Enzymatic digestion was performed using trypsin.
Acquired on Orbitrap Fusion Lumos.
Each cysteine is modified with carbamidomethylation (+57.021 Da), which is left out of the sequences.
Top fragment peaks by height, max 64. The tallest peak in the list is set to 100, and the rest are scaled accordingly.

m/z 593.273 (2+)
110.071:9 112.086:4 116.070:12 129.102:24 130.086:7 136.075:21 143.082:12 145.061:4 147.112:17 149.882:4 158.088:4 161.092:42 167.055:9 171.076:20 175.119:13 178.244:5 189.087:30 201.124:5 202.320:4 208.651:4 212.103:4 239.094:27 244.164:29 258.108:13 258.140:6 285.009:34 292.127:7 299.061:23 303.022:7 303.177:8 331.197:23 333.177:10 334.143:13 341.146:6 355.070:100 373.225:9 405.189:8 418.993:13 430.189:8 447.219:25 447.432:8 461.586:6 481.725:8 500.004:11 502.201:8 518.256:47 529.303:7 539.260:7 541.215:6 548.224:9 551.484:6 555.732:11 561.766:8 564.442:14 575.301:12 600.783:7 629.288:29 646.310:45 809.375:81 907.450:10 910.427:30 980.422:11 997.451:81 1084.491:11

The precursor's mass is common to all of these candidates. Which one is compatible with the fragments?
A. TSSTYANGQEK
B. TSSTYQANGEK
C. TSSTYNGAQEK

B fits best. Matched b and y ion counts: 8 for A, 11 for B and 8 for C.

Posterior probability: 0.99
Assignments:
129.102: y1-H2O
130.086: y1-NH3
136.075: immonium Y
147.112: y1
161.092: a2
171.076: b2-H2O
189.087: b2
258.108: b3-H2O
258.140: y2-H2O
292.127: int(YQ)
333.177: y3
405.189: y7^2
430.189: y4-NH3
447.219: y4
518.256: y5
629.288: y6-NH3
646.310: y6
809.375: y7
910.427: y8
980.422: y9-NH3
997.451: y9
1084.491: y10